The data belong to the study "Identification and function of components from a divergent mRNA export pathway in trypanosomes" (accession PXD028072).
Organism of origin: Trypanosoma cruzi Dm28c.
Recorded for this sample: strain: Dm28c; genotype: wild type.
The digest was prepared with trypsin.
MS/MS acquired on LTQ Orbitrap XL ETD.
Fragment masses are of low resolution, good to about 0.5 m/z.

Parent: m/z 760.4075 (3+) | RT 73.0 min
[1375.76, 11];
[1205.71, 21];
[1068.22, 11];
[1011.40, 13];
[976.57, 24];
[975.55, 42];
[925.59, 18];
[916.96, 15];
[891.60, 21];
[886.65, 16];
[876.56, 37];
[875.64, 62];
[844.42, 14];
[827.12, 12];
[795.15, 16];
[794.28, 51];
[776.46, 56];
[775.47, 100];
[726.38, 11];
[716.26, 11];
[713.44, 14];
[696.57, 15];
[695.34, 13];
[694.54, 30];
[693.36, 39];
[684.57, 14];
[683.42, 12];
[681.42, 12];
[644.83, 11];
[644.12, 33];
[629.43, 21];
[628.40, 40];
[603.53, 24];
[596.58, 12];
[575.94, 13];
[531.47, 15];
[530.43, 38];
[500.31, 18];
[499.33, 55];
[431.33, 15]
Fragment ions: y4 (499.33); y5 (628.40); y6 (775.47); y8 (975.55); y14 2+ (794.28); y15 2+ (875.64); b4 (431.33); b5 (530.43); b6 (693.36); b11 2+ (596.58); b13 2+ (696.57); b12-H2O 2+ (644.12); y4 M+1 (500.31); b5 M+1 (531.47); y5 M+1 (629.43); y6 M+1 (776.46)
Candidate: FVLAVYPADNTISIFEPVQR
How sure: 90%
Elemental formula: C107H163N25O30 | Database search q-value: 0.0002 | Measured neutral mass: 2278.201 Da | Residues the ladder does not order: F1-A4, P7-T11, P17-R20